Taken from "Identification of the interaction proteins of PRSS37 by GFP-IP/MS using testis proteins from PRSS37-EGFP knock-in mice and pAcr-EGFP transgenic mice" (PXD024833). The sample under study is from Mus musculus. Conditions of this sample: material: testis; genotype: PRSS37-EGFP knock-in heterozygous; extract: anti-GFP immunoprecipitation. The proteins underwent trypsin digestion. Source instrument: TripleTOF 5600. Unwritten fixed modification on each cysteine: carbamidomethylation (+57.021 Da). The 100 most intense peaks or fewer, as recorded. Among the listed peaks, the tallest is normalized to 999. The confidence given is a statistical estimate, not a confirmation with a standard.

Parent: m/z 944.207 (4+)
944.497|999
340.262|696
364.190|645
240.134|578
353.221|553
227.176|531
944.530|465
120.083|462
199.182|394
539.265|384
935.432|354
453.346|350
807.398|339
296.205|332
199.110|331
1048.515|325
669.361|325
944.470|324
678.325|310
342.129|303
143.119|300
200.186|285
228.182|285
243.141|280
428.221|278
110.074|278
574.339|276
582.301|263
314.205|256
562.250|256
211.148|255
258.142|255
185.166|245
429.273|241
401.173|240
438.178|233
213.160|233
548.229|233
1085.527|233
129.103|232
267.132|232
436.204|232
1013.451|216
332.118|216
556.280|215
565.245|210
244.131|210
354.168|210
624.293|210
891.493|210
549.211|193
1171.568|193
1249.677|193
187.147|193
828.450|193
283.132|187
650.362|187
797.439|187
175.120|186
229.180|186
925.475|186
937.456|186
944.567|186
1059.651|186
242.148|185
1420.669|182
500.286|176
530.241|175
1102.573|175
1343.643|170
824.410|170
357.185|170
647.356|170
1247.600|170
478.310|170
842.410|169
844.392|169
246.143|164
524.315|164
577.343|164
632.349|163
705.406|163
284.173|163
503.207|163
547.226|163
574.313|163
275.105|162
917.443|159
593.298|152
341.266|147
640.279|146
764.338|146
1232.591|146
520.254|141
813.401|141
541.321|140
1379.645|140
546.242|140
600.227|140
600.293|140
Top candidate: VLTLNVGDEFCGVVAHIQTPEDFFCQQLQSGHK (fairly high)
PTMs: only the fixed ones
Chemical formula: C166H253N45O52S2
Explained intensity: 17%
Protein match: Tudor domain-containing protein 1 (Tdrd1, Q99MV1)
Species: Mus musculus
Residues whose order the peaks leave open: V1-L2, L4-F10, C11-D22, S30-G31, H32-K33
Marked peaks: imm H = 110.074 | imm F = 120.083 | y1-18 = 129.103 | a2 = 185.166 | b2 = 213.160 | y2 = 284.173 | b3 = 314.205 | y4 = 428.221 | b5-17 = 524.315 | y5-17 = 539.265 | y5 = 556.280 | y6 = 669.361 | y7 = 797.439 | y8 = 925.475 | y9 = 1085.527 | y10 = 1232.591 | y23^2+ = 1343.643 | y11 = 1379.645